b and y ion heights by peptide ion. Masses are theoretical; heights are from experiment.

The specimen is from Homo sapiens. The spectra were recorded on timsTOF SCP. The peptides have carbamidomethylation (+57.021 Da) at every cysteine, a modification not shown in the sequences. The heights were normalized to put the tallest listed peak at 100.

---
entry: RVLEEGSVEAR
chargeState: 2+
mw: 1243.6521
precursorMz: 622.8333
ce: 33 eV
x: [246.156,498.303,618.321,627.346,684.367,771.400,870.468,876.406,999.511,1070.548,1088.558]
y: [97,100,83,34,77,67,53,83,47,55,75]
label: ["y2","b4","y6","b5","b6","b7","b8","y8","b9","b10","y10"]

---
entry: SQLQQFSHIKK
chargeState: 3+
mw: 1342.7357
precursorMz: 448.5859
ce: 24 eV
x: [380.229,388.292,508.288,525.351,564.830,585.299,612.383,759.451,887.510]
y: [50,59,38,27,100,21,19,32,14]
label: ["y6^2+","y3","y8^2+","y4","y9^2+","b5","y5","y6","y7"]

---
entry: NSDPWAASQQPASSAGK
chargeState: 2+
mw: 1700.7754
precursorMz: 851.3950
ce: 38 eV
x: [600.241,617.325,671.278,742.315,745.384,960.474,1085.465,1385.681]
y: [52,100,80,66,56,12,50,43]
label: ["b5","y7","b6","b7","y8","y10","b10","y14"]